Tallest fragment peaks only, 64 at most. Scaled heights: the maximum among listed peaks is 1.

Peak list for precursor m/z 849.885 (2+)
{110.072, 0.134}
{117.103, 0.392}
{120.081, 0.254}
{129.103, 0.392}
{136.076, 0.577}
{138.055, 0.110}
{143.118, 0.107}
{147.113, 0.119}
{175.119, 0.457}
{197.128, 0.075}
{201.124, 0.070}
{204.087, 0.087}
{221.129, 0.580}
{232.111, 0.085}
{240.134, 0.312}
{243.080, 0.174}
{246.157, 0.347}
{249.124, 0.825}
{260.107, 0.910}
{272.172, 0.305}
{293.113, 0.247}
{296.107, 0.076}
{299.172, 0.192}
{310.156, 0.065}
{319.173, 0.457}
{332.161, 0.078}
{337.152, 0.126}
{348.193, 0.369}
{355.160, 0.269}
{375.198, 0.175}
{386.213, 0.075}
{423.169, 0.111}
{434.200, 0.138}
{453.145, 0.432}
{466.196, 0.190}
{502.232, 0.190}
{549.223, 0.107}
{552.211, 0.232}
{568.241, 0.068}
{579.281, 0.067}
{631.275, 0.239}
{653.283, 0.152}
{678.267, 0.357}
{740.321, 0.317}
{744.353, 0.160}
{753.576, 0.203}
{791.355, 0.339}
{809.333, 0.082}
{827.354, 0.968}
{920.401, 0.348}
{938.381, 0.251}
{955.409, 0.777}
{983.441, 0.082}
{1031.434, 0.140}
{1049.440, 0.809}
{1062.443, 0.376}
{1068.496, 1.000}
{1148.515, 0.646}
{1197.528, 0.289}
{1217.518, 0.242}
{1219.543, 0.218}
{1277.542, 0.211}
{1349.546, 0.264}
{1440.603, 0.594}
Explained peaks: 175.12 [y1], 246.16 [y2], 375.20 [y3], 653.28 [y5], 740.32 [y6], 827.35 [y7], 955.41 [y8], 1068.50 [y9], 1197.53 [y10], 240.13 [b2], 355.16 [b3], 502.23 [b4], 631.28 [b5], 744.35 [b6], 809.33 [y7-18], 938.38 [y8-17], 337.15 [b3-18], 466.20 [internal QSSY], 120.08 [immonium F], 136.08 [immonium Y]
Possible peptides: {"[Gln->pyro-Glu]-QKDFELQSSYDEAR": "99%"}
Modifications: cyclisation to pyroglutamate on the N-terminus | Molecular formula: C73H107N19O28 | From protein: Cilia- and flagella-associated protein 44 (CFAP44, Q57WH1) | Species: Trypanosoma brucei | Measured neutral mass: 1697.755 Da | Order not shown by the fragments: Q1-K2, Y10-D11

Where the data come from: The sample under study is from Trypanosoma brucei. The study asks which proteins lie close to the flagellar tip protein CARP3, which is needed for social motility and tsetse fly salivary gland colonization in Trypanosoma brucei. The peptides result from digestion with trypsin. These spectra were measured on Q Exactive. Fragments with a clear isotope pattern were recalculated as singly charged ions.